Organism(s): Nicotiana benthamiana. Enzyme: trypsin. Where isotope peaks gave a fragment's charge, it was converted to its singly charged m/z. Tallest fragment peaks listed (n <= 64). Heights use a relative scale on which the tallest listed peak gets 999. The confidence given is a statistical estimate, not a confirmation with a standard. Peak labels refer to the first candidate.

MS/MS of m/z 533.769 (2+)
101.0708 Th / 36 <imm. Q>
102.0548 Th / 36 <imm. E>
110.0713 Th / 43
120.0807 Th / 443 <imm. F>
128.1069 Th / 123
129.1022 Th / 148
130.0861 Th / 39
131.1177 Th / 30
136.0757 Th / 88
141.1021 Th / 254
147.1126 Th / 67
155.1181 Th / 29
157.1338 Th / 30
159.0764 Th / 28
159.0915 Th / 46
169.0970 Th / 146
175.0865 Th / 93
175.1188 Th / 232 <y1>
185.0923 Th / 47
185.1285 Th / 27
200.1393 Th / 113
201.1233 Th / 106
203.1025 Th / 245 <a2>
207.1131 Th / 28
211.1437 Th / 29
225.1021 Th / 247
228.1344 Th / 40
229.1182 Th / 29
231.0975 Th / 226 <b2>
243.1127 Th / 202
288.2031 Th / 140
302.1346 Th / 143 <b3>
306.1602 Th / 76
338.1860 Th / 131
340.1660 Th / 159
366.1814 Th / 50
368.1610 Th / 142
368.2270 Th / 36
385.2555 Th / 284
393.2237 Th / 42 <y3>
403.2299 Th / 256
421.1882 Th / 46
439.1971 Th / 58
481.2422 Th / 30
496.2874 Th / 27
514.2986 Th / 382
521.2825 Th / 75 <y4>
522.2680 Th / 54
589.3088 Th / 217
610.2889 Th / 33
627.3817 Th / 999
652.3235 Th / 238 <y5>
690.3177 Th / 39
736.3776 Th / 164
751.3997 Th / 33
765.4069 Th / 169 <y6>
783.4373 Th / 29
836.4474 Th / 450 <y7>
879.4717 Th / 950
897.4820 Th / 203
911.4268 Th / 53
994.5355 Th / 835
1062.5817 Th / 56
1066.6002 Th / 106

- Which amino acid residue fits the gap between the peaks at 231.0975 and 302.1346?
  Between the peaks lies a gap of 71.0371, matching alanine (A), for which the residue mass is 71.0371.

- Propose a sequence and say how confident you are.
  TEALMQAFR
How sure: 0.99

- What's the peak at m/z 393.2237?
  That peak, m/z 393.2237, is y3: the last 3 residues (AFR), charge 1+.

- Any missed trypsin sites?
  None.